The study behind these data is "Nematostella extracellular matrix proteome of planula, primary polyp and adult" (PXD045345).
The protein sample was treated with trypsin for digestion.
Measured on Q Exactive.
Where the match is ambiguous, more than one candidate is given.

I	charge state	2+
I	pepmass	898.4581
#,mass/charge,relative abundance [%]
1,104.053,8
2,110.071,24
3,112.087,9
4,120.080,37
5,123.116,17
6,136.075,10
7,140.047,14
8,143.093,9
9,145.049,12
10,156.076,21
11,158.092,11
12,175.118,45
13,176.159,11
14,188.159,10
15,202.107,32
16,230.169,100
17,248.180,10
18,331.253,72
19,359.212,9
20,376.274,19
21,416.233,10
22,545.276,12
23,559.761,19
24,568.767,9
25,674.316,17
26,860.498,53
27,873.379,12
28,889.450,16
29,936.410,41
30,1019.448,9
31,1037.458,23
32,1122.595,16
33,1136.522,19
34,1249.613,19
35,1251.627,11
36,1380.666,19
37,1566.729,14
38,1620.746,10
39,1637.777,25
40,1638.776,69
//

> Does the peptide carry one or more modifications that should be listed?
Yes, the peptide bears a TMT 6/10/11-plex tag on the N-terminus.

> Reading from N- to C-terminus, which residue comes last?
Arginine, symbol R.

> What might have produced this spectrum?
1) [TMT6plex]-GEEEFDTVLMAIGR, 99%

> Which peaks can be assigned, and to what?
104.053	Imm-M
112.087	Imm-R-NH3
120.080	Imm-F
158.092	y1-NH3
175.118	y1
230.169	whole tag
416.233	b2
545.276	b3
674.316	b4
860.498	y8
889.450	parent-H2O(2+)
936.410	b6
1019.448	b7-H2O
1037.458	b7
1122.595	y10
1136.522	b8
1249.613	b9
1251.627	y11

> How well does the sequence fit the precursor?
Referenced to the computed m/z of 898.4585, the error is -0.5 ppm.

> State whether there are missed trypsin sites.
The peptide contains none.

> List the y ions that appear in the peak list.
y1, y8, y10 and y11.

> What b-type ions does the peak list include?
b2, b3, b4, b6, b7, b8 and b9.